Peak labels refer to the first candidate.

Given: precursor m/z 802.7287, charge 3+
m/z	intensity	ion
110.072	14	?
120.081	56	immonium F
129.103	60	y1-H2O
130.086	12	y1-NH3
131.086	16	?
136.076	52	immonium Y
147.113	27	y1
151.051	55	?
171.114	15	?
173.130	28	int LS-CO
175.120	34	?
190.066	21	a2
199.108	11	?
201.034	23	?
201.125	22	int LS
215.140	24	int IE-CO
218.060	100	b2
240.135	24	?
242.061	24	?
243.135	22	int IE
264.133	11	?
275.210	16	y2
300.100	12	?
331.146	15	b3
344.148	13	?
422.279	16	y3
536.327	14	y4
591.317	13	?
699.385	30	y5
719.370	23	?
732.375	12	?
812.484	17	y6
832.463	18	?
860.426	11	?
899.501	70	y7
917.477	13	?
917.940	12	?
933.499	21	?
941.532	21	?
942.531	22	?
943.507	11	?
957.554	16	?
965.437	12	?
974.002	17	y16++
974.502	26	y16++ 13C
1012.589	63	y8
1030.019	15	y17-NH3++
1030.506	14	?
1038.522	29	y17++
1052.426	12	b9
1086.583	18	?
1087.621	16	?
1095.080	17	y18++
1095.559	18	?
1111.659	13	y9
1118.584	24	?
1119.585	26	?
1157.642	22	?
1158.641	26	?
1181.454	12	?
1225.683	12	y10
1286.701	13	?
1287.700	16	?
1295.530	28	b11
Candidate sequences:
1) GC[+57.0215]IELDDLNENVLSLYNFKK plus a sodium ion in place of a proton (+21.982 Da), site not determined | 90%

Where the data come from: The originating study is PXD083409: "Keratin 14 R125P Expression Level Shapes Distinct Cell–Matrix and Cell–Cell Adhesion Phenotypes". Species sampled: Homo sapiens. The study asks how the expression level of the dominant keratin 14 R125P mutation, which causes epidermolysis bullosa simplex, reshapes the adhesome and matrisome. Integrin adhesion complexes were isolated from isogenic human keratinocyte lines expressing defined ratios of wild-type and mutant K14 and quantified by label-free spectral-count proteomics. Proteins were subjected to digestion with trypsin. The data come from Q Exactive HF.